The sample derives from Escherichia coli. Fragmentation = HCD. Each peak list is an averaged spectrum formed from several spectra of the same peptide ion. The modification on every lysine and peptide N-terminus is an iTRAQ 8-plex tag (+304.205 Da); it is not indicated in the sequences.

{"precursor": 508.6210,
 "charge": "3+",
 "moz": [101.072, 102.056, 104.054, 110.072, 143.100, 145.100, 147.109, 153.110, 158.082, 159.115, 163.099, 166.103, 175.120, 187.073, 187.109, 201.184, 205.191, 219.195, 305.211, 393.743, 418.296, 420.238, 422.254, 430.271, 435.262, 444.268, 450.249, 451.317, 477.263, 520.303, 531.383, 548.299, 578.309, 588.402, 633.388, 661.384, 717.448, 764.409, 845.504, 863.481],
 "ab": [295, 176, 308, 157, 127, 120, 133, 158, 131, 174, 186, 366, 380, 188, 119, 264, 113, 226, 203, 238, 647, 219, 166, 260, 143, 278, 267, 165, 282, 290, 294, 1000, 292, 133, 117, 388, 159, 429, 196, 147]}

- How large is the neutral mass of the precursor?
  Neutral mass: 1522.841 Da; formula: (m/z − 1.00728) × 3.

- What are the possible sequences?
  DGAIVSVQGFAR (almost certain)

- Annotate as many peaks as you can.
  m/z 101.072: immonium Q
m/z 175.120: y1
m/z 305.211: intact tag
m/z 420.238: b1
m/z 450.249: y4
m/z 477.263: b2
m/z 520.303: a3
m/z 548.299: b3
m/z 578.309: y5
m/z 633.388: a4
m/z 661.384: b4
m/z 764.409: y7
m/z 863.481: y8

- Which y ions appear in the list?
  y1, y4, y5, y7 and y8.

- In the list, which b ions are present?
  b1, b2, b3 and b4.

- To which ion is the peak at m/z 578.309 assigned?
  Peak m/z 578.309 -> y5: the last 5 residues (QGFAR), charge 1+.